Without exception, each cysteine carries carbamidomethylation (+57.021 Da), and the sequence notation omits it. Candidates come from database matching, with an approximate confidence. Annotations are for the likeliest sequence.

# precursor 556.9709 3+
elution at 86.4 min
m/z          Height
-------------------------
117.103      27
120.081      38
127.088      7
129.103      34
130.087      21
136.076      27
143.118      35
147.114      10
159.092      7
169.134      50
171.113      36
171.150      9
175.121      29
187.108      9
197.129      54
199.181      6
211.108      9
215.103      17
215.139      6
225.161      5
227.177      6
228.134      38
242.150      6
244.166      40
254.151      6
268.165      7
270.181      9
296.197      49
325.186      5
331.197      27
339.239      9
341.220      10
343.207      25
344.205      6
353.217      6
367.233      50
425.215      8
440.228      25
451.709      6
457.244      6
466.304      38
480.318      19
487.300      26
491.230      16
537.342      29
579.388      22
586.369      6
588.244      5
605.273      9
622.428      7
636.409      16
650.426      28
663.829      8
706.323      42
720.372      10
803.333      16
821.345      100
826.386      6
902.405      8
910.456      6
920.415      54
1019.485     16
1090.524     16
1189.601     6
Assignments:
- y7, 821.345
- internal PV, 197.129
- y8, 920.415
- internal GIPV, 367.233
- internal PV-CO, 169.134
- internal PVV, 296.197
- y6, 706.323
- y2, 244.166
- internal PVVAV, 466.304
- b2, 171.113
- a2, 143.118
- y1-H2O, 129.103
- b7, 650.426
- y3, 331.197
- b6, 579.388
- y1-NH3, 130.087
- b5, 480.318
- internal VD, 215.103
- y4, 491.230
- y9, 1019.485
- y7-H2O, 803.333
- y10, 1090.524
- y1, 147.114
- internal VVA, 270.181
- y5, 605.273
- internal VD-CO, 187.108
- y8-H2O, 902.405
- internal GIP, 268.165
- a7, 622.428
- y11, 1189.601
- y8-H2O(2+), 451.709
- y5-NH3, 588.244
Candidate peptides:
* LGIPVVAVVDTNCSPK, very strong, 99%
Precursor error: -0.5 ppm
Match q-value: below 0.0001
Taxon: Paracoccus denitrificans
Residues the ladder does not order: L1-G2, I3-V5

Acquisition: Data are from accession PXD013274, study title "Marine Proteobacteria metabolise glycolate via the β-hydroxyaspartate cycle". Taxon: Paracoccus denitrificans PD1222. Mid-exponential cells in minimal medium with succinate or glycolate; SDS lysis with heat and sonication, TCEP reduction, iodoacetamide alkylation, SP3 cleanup, trypsin digestion, C18 desalting; LC-MS/MS on Q Exactive. Sample conditions: strain: PD1222; material: cells; time: mid-exponential phase; extract: SDS lysate, tryptic peptides (SP3). The digestion used trypsin. The instrument was Q Exactive.